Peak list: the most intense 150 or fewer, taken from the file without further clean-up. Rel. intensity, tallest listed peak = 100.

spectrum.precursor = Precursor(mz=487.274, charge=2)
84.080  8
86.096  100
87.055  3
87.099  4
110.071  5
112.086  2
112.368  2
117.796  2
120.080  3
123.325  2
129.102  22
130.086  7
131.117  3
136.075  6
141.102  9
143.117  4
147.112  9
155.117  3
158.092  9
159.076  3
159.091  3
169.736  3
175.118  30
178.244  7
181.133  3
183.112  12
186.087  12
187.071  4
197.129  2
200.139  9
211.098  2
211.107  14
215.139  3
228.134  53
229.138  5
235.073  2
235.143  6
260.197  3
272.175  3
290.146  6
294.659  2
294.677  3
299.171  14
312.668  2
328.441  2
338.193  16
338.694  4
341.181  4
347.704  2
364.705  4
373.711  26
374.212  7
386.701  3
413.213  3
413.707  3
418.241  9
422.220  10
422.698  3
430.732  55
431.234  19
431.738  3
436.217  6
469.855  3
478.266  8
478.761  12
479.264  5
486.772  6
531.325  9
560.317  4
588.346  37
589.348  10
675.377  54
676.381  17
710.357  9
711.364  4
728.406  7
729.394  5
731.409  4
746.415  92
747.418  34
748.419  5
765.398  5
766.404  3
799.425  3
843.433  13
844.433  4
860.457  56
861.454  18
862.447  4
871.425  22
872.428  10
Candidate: INASGLKDR
Probability correct: 99%
Calculated monoisotopic mass: 972.5352 Da; Explained intensity: 78%; Bond coverage: 8 of 8; Observed mass: 972.533 Da; Residues the ladder does not order: none
Peak identities:
84.080,immonium K-NH3
86.096,immonium L/I
87.055,immonium N
87.099,immonium L/I M+1
112.086,immonium R-NH3
158.092,y1-NH3
159.076,AS internal
175.118,y1
186.087,NA internal
200.139,a2
211.107,b2-NH3
228.134,b2
229.138,b2 M+1
290.146,y2
294.677,y5++
299.171,b3
338.193,y6++
338.694,y6++ M+1
364.705,y7-H2O++
373.711,y7++
374.212,y7++ M+1
418.241,y3
422.220,y8-NH3++
430.732,y8++
431.234,y8++ M+1
431.738,y8++ M+2
478.266,parent-H2O++
478.761,parent-NH3++
479.264,parent-NH3++ M+1
531.325,y4
588.346,y5
589.348,y5 M+1
675.377,y6
676.381,y6 M+1
728.406,y7-H2O
729.394,y7-NH3
746.415,y7
747.418,y7 M+1
748.419,y7 M+2
799.425,b8
843.433,y8-NH3
844.433,y8-NH3 M+1
860.457,y8
861.454,y8 M+1

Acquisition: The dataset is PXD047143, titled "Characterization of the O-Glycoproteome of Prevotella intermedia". Sample: Prevotella intermedia ATCC 25611 = DSM 20706. Conditions of this sample: strain: ATCC 25611. Enzyme used for proteolysis: trypsin. Note that the instrument was Orbitrap Fusion Lumos.